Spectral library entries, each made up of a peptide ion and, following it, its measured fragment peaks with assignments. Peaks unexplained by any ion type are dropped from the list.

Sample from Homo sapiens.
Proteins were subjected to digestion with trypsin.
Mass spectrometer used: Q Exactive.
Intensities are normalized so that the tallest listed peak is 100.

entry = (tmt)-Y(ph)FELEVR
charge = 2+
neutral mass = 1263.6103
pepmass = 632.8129
mass/charge;Relative intensity;assignment
112.086;8;R-NH3 immonium
120.081;12;F immonium
158.092;31;y1-NH3
175.119;85;y1
216.041;10;Y(ph) immonium
230.170;53;tag ion
243.133;7;int(EL)
257.160;16;y2-NH3
274.187;98;y2
277.118;12;int(FE)
403.230;7;y3
445.204;15;a1
473.198;32;b1
516.313;21;y4
592.271;23;a2
620.266;31;b2
721.314;27;a3
749.309;100;b3
792.422;9;y6
834.397;20;a4
862.392;34;b4
963.437;13;a5
991.436;25;b5
Certainty: confident, 99%

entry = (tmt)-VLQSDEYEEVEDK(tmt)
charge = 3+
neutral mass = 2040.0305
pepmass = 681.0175
mass/charge;Relative intensity;assignment
136.075;100;Y immonium
230.169;52;tag ion
241.081;9;int(EE-H2O)
245.076;5;int(DE)
259.091;7;int(EE)
265.117;8;int(EY-CO)
293.112;10;int(EY)
301.243;11;a1
329.237;29;b1
376.274;65;y1
442.321;28;b2
491.301;33;y2
570.379;27;b3
602.332;9;y3-H2O
620.343;49;y3
657.411;10;b4
719.410;17;y4
772.437;51;b5
848.453;8;y5
873.484;16;a6
901.479;60;b6
1064.541;9;b7
1193.583;6;b8
Certainty: confident, 99%

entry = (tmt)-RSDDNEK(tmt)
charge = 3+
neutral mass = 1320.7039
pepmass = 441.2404
mass/charge;Relative intensity;assignment
112.087;13;R-NH3 immonium
193.639;10;b1²⁺
230.170;100;tag ion
294.669;85;b3²⁺
352.182;36;b4²⁺
376.276;51;y1
456.276;15;b2-NH3
487.310;11;y2-H2O
505.318;17;y2
571.303;54;b3-NH3
588.332;15;b3
619.360;25;y3
686.331;25;b4-NH3
703.359;12;b4
800.374;12;b5-NH3
Certainty: confident, 99%